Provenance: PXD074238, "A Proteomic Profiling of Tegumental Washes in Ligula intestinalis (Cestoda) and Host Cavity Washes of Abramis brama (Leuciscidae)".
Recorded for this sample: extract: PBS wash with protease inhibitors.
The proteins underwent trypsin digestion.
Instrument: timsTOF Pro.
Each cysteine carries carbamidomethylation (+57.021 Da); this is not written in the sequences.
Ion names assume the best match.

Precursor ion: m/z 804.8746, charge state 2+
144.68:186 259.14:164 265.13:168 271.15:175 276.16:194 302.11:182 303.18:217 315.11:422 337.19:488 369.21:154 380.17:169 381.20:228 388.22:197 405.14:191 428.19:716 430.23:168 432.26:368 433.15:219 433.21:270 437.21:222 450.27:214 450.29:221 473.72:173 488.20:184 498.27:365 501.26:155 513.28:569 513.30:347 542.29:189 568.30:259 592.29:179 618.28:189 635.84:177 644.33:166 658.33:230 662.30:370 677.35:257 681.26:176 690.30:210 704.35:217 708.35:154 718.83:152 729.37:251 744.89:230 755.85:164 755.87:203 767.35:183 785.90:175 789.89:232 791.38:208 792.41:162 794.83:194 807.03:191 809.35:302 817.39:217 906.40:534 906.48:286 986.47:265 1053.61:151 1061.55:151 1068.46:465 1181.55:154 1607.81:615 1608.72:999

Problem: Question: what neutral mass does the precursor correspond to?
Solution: 1607.735 Da, obtained as 2 × (m/z − 1.00728).

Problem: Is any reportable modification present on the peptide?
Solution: Yes. Present: deamidation on N10.

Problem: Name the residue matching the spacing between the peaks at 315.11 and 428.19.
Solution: Peak-to-peak difference 113.08; matches leucine or isoleucine (L/I), residue mass 113.08.

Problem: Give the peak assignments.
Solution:
m/z 276.16: y2 +TR
m/z 432.26: y4 +GV
m/z 662.30: y6 +DN[+0.9840]
m/z 1068.46: y9 +YNE
m/z 1181.55: y10 +I
m/z 315.11: b3 +GPC
m/z 428.19: b4 +I
m/z 704.35: b6 +IY
m/z 259.14: y2-NH3
m/z 718.83: y12-H2O^2
m/z 767.35: y13-H2O^2

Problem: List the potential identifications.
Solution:
  GPCIIYNEDN[+0.9840]GVTR	secure

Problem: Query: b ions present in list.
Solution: b3, b4 and b6.

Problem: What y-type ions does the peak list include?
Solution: y2, y4, y6, y9 and y10.

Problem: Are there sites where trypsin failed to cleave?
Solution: Missed sites: 0.